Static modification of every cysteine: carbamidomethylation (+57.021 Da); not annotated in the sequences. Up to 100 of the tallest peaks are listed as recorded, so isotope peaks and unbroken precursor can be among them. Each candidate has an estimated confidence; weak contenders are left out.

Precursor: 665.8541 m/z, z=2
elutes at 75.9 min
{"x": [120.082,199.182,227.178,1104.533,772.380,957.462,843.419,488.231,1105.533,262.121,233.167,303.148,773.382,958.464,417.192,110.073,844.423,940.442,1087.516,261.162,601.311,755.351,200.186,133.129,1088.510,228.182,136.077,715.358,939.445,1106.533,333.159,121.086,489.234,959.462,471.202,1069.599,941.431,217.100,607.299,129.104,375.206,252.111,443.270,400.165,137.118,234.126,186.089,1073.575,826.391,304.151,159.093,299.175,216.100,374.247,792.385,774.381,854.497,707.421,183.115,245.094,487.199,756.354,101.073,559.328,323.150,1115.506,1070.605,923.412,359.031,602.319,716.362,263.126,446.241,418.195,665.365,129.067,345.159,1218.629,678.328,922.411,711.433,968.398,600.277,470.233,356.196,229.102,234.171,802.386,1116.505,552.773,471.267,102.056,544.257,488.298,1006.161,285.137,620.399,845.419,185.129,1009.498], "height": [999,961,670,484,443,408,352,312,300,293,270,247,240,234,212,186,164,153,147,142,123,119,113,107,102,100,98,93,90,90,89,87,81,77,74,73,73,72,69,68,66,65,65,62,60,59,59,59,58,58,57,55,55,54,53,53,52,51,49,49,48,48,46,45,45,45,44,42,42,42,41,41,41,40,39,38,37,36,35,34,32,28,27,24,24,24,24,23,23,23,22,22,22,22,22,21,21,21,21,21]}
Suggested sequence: LLFNAGNIANHF (confident)
PTMs: none
Chemical formula: C62H91N17O16
Mass error: +8.0 ppm
Share of listed intensity explained: 81%
Cleavages seen: 9 of 11
Protein match: UDP-N-acetylhexosamine pyrophosphorylase (UAP1, Q16222)
Location: 321-332
Order taken from the database: H11-F12
Fragment annotation:
- 101.073: AG-CO internal
- 110.073: immonium H
- 120.082: immonium F
- 121.086: immonium F 13C
- 129.067: AG internal
- 185.129: IA internal
- 186.089: NA internal
- 199.182: a2
- 200.186: a2 13C
- 227.178: b2
- 228.182: b2 13C
- 233.167: LF-CO internal
- 234.126: FN-CO internal
- 234.171: LF-CO internal 13C
- 252.111: NH internal
- 261.162: LF internal
- 262.121: FN internal
- 263.126: FN internal 13C
- 285.137: y2-H2O
- 299.175: NIA internal
- 303.148: y2
- 304.151: y2 13C
- 323.150: ANH internal
- 333.159: FNA internal
- 356.196: AGNI internal
- 374.247: b3
- 375.206: LFN internal
- 400.165: y3-NH3
- 417.192: y3
- 418.195: y3 13C
- 446.241: LFNA internal
- 471.202: y4-NH3
- 471.267: b4-NH3
- 488.231: y4
- 489.234: y4 13C
- 544.257: y10-NH3(2+)
- 552.773: y10(2+)
- 559.328: b5
- 601.311: y5
- 602.319: y5 13C
- 715.358: y6
- 716.362: y6 13C
- 755.351: y7-NH3
- 756.354: y7-NH3 13C
- 772.380: y7
- 773.382: y7 13C
- 774.381: y7 13C2
- 826.391: y8-NH3
- 843.419: y8
- 844.423: y8 13C
- 845.419: y8 13C2
- 940.442: y9-NH3
- 957.462: y9
- 958.464: y9 13C
- 959.462: y9 13C2
- 1104.533: y10
- 1105.533: y10 13C
- 1106.533: y10 13C2

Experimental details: The origin of the sample is Homo sapiens. Conditions of this sample: extract: whole proteome; method: triplex SILAC (light/medium/heavy), basic reversed-phase fractionation, Q Exactive; silac mix: light lenalidomide 1 uM, medium lenalidomide 10 uM, heavy DMSO; fraction: 03. The method of fragmentation was HCD.